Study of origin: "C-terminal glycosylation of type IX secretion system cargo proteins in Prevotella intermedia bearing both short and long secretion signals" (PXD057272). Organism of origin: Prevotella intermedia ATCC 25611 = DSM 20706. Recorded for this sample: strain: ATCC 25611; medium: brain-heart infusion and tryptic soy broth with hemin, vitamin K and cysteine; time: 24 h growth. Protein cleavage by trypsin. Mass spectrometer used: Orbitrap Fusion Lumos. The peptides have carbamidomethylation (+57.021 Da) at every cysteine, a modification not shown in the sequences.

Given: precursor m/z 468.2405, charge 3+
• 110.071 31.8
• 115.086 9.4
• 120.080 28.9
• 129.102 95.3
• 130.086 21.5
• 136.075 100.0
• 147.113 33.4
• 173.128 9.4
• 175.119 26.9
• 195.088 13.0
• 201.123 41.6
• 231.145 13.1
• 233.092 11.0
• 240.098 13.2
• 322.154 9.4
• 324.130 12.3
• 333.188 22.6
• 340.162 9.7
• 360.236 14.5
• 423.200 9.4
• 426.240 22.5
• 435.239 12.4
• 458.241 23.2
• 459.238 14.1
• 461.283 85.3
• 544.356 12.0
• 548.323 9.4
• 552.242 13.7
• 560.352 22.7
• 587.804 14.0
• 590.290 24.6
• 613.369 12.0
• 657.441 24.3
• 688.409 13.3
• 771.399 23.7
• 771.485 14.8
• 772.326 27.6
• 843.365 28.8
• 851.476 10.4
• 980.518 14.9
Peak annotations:
147.11 → y1
360.24 → y3
461.28 → y4
231.15 → y4++
560.35 → y5
688.41 → y7
851.48 → y8
426.24 → y8++
980.52 → y9
587.80 → y11++
423.20 → b4
552.24 → b5
772.33 → b7
843.37 → b8
129.10 → y1-H2O
130.09 → y1-NH3
201.12 → a2
195.09 → GH internal
324.13 → GHE internal
110.07 → Imm-H
136.08 → Imm-Y
Top candidate: DLGHEYGAVTGRK
Assignment confidence: high
Calculated monoisotopic mass: 1401.7001 Da; Intensity explained: 67%; Bond coverage: 9 of 12; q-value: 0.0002; Source protein: Adenylosuccinate synthetase (purA, A0A2G8ICI1); Location: 294-306; Taxon: Prevotella intermedia; Measured neutral mass: 1401.700 Da; Termini: one end was not made by the enzyme; Residues whose order the peaks leave open: D1-L2, G3-H4, G11-R12